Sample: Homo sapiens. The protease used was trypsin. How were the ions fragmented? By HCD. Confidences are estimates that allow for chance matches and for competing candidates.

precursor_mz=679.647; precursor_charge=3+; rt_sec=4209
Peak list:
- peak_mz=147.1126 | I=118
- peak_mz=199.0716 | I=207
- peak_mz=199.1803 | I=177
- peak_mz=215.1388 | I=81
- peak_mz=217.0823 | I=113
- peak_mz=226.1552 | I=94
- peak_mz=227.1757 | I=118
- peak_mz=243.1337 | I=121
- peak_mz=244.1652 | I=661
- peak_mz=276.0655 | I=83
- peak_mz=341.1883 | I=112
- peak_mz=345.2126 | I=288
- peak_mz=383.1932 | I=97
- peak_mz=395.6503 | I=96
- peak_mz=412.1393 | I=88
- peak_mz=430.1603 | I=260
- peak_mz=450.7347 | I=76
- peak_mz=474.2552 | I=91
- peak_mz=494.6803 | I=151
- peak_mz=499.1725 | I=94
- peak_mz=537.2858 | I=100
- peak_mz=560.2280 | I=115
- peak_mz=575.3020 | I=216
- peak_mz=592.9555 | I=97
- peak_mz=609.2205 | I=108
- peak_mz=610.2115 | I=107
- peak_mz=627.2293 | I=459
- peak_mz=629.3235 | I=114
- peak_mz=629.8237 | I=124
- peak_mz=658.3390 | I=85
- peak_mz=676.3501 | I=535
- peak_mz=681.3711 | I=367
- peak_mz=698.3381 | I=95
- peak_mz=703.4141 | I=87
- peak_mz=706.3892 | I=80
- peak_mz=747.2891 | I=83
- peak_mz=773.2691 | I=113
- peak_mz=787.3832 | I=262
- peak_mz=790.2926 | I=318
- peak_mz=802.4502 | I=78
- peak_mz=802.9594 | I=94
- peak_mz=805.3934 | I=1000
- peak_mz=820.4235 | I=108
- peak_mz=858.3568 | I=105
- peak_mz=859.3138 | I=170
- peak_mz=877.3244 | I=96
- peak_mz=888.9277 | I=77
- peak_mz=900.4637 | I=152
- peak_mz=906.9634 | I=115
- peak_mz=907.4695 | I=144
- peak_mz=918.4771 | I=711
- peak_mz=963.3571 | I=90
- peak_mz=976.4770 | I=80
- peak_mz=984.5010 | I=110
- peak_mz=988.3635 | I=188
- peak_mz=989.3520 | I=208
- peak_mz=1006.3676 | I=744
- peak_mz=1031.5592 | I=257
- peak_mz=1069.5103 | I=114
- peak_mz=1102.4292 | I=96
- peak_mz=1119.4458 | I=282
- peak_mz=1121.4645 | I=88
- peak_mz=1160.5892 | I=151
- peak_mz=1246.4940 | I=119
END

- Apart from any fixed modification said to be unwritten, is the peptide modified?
  Yes, it is modified: carbamylation on the N-terminus and carbamidomethylation on C2.

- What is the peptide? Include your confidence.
  (carb)-HC(cam)ASQYSELLETTETPK
Assignment confidence: almost certain, 99%

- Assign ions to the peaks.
  y(1)	147.1126
y(2)	244.1652
y(3)	345.2126
y(4)	474.2552
y(5)	575.3020
y(6)	676.3501
y(7)	805.3934
y(8)	918.4771
y(9)	1031.5592
b(3)	412.1393
b(4)	499.1725
b(5)	627.2293
b(6)	790.2926
b(6)²⁺	395.6503
b(7)	877.3244
b(8)	1006.3676
b(9)	1119.4458
b(9)²⁺	560.2280
y(2)-H2O	226.1552
y(6)-H2O	658.3390
y(7)-H2O	787.3832
y(8)-H2O	900.4637
y(8)-H2O²⁺	450.7347
b(5)-H2O	609.2205
b(6)-NH3	773.2691
b(7)-H2O	859.3138
b(7)-H2O²⁺	430.1603
b(8)-H2O	988.3635
b(8)-H2O²⁺	494.6803
b(9)-NH3	1102.4292
int(SE-H2O)	199.0716
int(LL-CO)	199.1803
int(EL-CO)	215.1388
int(SE)	217.0823
int(LL)	227.1757
int(EL)	243.1337

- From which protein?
  Bromodomain-containing protein 8 (BRD8, Q9H0E9), residues 63 to 79.

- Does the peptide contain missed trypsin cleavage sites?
  Count: 0.

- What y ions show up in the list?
  y1, y2, y3, y4, y5, y6, y7, y8 and y9.

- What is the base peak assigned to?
  m/z 805.3934 is assigned as y(7), that is, the last 7 residues (ETTETPK), charge 1+.